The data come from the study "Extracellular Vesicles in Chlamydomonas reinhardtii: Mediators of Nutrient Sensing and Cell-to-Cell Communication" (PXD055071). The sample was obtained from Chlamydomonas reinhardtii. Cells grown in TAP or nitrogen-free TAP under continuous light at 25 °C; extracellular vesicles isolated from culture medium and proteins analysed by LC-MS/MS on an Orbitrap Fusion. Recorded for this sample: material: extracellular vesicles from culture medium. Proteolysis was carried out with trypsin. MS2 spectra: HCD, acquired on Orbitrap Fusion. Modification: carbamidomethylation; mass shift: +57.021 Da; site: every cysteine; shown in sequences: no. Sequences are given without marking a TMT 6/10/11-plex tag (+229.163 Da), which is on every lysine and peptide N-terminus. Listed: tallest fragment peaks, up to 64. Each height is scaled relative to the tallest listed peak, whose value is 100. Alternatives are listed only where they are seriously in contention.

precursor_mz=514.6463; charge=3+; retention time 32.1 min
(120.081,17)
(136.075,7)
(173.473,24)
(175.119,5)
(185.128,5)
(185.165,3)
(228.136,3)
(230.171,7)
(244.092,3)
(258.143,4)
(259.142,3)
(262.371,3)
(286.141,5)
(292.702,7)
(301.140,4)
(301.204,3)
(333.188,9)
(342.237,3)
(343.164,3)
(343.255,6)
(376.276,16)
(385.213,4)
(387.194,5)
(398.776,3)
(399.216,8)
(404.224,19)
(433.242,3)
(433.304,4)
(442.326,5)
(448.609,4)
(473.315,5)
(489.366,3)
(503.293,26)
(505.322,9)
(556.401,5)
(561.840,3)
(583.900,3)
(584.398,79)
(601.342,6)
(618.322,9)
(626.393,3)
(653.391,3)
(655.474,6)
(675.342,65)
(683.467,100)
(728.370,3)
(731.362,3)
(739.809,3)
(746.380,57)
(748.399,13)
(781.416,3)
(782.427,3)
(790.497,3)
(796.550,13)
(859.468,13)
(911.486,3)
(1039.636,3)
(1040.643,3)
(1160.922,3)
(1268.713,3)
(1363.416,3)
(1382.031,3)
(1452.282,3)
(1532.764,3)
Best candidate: LVAAVLAGDVAGTR - 0.99
Mods: only the fixed ones
Error: +2.0 ppm
Bonds covered: 11 of 13
Protein's organism: Chlamydomonas reinhardtii
Observed mass: 1540.917 Da
Residues whose order the peaks leave open: G12-T13
Explained peaks: y1 (175.119), int(LA) (185.128), int(VAG) (228.136), tag ion (230.171), int(AGD) (244.092), y2-NH3 (259.142), int(DVA) (286.141), y3 (333.188), int(AGDV) (343.164), b1 (343.255), y4 (404.224), b2 (442.326), y5 (503.293), a4 (556.401), b4 (584.398), y6 (618.322), a5 (655.474), y7 (675.342), b5 (683.467), y8-H2O (728.370), y8 (746.380), b6 (796.550), y9 (859.468), b9 (1039.636), b9 13C (1040.643)